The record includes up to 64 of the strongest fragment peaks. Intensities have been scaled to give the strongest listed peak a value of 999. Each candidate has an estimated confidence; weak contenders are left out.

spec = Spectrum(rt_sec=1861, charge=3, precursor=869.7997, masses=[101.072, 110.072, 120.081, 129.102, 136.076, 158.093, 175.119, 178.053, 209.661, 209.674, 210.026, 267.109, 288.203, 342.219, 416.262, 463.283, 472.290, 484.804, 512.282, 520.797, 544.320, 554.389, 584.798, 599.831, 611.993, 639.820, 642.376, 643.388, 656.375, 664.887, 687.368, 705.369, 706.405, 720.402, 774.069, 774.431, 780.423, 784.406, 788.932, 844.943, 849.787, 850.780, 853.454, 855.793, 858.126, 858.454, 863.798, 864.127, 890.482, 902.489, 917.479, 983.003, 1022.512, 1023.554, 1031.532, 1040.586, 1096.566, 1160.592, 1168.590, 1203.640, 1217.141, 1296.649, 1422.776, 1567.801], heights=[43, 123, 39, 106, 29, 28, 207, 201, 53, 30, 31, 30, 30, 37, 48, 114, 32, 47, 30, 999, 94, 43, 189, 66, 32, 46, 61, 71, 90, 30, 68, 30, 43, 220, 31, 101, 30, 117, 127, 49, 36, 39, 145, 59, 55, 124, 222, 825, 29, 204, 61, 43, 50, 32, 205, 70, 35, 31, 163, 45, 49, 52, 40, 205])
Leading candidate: KLRREIEDSALQHEQMVQQLR 99%
PTMs: none | Formula: C109H187N37O35S | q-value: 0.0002 | Stretches of unproven order: K1-R4, I6-E7, S9-A10
Annotated peaks: 101.072 -> imm Q | 110.072 -> imm H | 158.093 -> y1-NH3 | 175.119 -> y1 | 267.109 -> internal HE | 288.203 -> y2 | 342.219 -> b5++ | 416.262 -> y3 | 463.283 -> b7++ | 512.282 -> b8-NH3++ | 520.797 -> b8++ | 544.320 -> y4 | 554.389 -> b4 | 584.798 -> y9++ | 599.831 -> b10++ | 639.820 -> y10-H2O++ | 643.388 -> y5 | 656.375 -> b11++ | 705.369 -> y11++ | 720.402 -> b12++ | 774.431 -> y6 | 780.423 -> b13-NH3++ | 784.406 -> y13++ | 788.932 -> b13++ | 844.943 -> b14-NH3++ | 853.454 -> b14++ | 863.798 -> p-H2O+++ | 864.127 -> p-NH3+++ | 902.489 -> y7 | 917.479 -> b15++ | 983.003 -> b16++ | 1023.554 -> b8-NH3 | 1031.532 -> y8 | 1040.586 -> b8 | 1096.566 -> b18++ | 1160.592 -> b19++ | 1168.590 -> y9 | 1217.141 -> b20++ | 1296.649 -> y10 | 1422.776 -> b12-NH3 | 1567.801 -> y13

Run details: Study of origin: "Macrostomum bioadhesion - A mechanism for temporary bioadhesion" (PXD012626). Sampled organism(s): Macrostomum lignano. Recorded for this sample: strain: DV1; material: tail tissue; extract: deglycosylated. Cleaved with Lys-N. Fragmentation: HCD; instrument: Q Exactive.